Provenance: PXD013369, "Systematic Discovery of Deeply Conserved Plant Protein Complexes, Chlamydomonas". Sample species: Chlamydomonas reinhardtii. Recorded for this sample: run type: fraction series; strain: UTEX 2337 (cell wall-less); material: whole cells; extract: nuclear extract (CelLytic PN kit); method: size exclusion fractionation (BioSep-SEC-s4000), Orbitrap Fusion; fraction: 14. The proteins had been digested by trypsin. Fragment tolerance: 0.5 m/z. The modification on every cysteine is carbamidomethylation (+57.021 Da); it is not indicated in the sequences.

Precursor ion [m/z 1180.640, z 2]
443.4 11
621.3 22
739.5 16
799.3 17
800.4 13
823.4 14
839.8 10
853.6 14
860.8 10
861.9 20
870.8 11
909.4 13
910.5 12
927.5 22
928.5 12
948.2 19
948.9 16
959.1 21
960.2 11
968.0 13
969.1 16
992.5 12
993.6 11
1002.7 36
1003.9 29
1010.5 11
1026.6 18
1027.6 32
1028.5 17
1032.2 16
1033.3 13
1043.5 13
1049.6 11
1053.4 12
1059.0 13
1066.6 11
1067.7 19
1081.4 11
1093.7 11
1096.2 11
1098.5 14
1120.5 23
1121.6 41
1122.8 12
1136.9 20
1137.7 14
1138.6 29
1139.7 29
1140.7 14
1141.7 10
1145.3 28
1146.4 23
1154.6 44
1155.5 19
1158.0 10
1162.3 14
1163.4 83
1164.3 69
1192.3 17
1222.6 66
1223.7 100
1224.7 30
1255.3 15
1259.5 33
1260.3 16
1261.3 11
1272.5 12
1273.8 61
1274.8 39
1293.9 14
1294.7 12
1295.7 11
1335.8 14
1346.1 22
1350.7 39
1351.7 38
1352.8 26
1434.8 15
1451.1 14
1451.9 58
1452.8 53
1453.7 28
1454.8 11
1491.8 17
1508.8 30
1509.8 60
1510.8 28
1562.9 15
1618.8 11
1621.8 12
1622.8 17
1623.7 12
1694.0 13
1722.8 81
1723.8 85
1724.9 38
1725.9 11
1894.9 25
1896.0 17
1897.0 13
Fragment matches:
- y5, 443.4
- y8 +LEN, 799.3
- y9 +Q, 927.5
- y10 +V, 1026.6
- y12 +PV, 1222.6
- y14 +GA, 1350.7
- y15 +T, 1451.9
- y16 +G, 1508.8
- y17 +L, 1621.8
- b8, 739.5
- b11 +LGT, 1010.5
- b12 +G, 1067.7
- b13 +A, 1138.6
- b11-H2O, 992.5
- b12-H2O, 1049.6
- b13-NH3, 1121.6
- y9-H2O or b10, 909.4
- y9 13C, 928.5
- b13-NH3 13C, 1122.8
- y14 13C, 1351.7
- y15 13C, 1452.8
Ranked matches:
1) NGALLAQALGTGAPVVQLENGPGGR: almost certain, 99%
PTMs: none
Chemical formula: C101H170N32O33
Explained intensity: 23%
Bonds covered: 10 of 24
Taxon: Chlamydomonas reinhardtii
Precursor neutral mass: 2359.265 Da
Residues whose order the peaks leave open: N1-A8, P14-V15, L18-N20, G21-R25